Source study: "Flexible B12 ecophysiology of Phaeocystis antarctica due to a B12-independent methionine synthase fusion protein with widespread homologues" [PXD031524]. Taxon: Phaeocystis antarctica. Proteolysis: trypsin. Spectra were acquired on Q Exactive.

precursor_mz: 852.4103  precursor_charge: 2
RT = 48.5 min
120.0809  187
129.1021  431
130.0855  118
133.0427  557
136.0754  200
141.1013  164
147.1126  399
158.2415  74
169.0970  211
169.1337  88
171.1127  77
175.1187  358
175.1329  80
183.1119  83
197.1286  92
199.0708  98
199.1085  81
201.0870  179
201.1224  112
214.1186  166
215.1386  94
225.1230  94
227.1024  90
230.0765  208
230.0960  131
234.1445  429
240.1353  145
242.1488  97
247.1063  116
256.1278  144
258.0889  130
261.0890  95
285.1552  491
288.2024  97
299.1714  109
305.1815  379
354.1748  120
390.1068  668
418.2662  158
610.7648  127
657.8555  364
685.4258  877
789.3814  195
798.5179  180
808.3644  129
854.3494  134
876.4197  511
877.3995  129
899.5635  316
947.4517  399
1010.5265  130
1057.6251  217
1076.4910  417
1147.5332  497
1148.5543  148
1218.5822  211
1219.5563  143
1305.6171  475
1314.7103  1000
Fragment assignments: 147.1126 y1 +K; 234.1445 y2 +S; 305.1815 y3 +A; 418.2662 y4 +I; 685.4258 y7 +GPI; 798.5179 y8 +I; 899.5635 y9 +T; 1057.6251 y11 +GT; 1314.7103 y13 +PC(cam); 657.8555 y13++; 230.0765 b2 +ND; 390.1068 b3 +C(cam); 129.1021 y1-H2O; 130.0855 y1-NH3; 133.0427 imm C(cam)
Shortlist:
1. NDC(cam)PC(cam)GTTIGPIIASK (99%)
Mods: carbamidomethylation on C3 and carbamidomethylation on C5
Calculated mass: 1702.8018 Da
Bonds covered: 10 of 15
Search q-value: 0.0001
From protein: aspartyl aminopeptidase (PANT1444_LOCUS6886, A0A7S0EEH5)
Protein positions: 230-245
Observed mass: 1702.806 Da